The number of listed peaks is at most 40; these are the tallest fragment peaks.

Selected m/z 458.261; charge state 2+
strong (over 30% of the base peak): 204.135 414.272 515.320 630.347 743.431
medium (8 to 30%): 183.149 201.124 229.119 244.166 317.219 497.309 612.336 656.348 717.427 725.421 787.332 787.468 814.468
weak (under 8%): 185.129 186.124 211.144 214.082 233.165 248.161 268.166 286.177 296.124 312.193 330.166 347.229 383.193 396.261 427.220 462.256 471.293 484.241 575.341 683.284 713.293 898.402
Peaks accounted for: 204.135: y2 +GK | 317.219: y3 +L | 414.272: y4 +P | 515.320: y5 +T | 630.347: y6 +D | 743.431: y7 +I | 814.468: y8 +A | 286.177: b3 +TAI | 186.124: y2-H2O | 396.261: y4-H2O | 497.309: y5-H2O | 612.336: y6-H2O | 725.421: y7-H2O | 268.166: b3-H2O | 383.193: b4-H2O | 484.241: b5-H2O | 183.149: int(PL-CO) | 185.129: int(AI) | 201.124: int(ID-CO) | 211.144: int(PL) | 229.119: int(ID) | 312.193: int(TPL) | 330.166: int(IDT) | 427.220: int(IDTP)
Likeliest peptide: TAIDTPLGK (confidence 0.99)
Mods: none | Chemical formula: C40H70N10O14 | Calculated mass: 914.5073 Da | Share of listed intensity explained: 83% | Backbone bonds with an ion: 7 of 8 | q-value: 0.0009 | Organism: Saccharomyces cerevisiae

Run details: The sample derives from Saccharomyces cerevisiae. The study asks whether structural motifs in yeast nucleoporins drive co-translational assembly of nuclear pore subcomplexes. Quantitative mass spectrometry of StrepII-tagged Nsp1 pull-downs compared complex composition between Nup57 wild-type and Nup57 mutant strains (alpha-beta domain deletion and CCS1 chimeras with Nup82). Strep-Tactin affinity pull-down eluates reduced (TCEP), alkylated (IAA), S-trap tryptic digestion, OASIS desalting; nano-LC C18 (50 cm) 90 min gradient, data-dependent HCD on Orbitrap Fusion Lumos. The sample: material: affinity pull-down eluate. The digestion used trypsin. Instrument | Orbitrap Fusion Lumos. The software merged each recognised isotope cluster into one peak at charge 1.